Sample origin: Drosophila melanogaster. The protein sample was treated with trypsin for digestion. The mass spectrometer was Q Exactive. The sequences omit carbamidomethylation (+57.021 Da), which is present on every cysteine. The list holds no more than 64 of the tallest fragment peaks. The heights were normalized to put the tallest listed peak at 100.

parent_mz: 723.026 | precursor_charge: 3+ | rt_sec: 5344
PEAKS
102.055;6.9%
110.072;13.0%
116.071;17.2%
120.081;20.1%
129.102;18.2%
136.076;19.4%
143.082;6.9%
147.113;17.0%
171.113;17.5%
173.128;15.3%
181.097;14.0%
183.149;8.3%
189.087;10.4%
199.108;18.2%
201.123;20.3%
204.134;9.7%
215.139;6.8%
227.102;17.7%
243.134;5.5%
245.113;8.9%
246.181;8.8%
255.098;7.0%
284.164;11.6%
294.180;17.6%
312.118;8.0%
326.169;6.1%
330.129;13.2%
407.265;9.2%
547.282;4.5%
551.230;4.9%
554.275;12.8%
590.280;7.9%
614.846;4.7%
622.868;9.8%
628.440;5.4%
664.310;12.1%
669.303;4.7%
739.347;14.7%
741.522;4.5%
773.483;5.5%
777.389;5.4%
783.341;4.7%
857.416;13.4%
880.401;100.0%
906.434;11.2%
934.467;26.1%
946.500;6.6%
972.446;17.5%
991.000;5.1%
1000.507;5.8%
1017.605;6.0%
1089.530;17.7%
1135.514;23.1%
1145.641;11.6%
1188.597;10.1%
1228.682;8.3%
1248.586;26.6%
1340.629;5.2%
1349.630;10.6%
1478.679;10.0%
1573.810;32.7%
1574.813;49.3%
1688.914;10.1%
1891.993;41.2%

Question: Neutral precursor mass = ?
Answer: The expression (m/z − 1.00728) × 3 evaluates to 2166.056 Da.

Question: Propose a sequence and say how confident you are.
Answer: STIGAFLHFDVVPNDMTFR - 99%

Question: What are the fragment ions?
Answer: y7 (880.401), immonium F (120.081), b10 (1089.530), y12^2+ (739.347), immonium H (110.072), y4 (554.275), b3-H2O (284.164), b2 (189.087), b11 (1188.597), y11 (1340.629), y5 (669.303), y6 (783.341)

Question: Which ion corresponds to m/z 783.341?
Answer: m/z 783.341 is identified as y6, representing the last 6 residues (NDMTFR), charge 1+.

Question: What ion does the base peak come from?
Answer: The identity of the m/z 880.401 peak is y7: the last 7 residues (PNDMTFR), charge 1+.

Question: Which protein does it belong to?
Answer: Uncharacterized protein, isoform B (Dmel\CG15824, Q9VPV1), residues 827 to 845.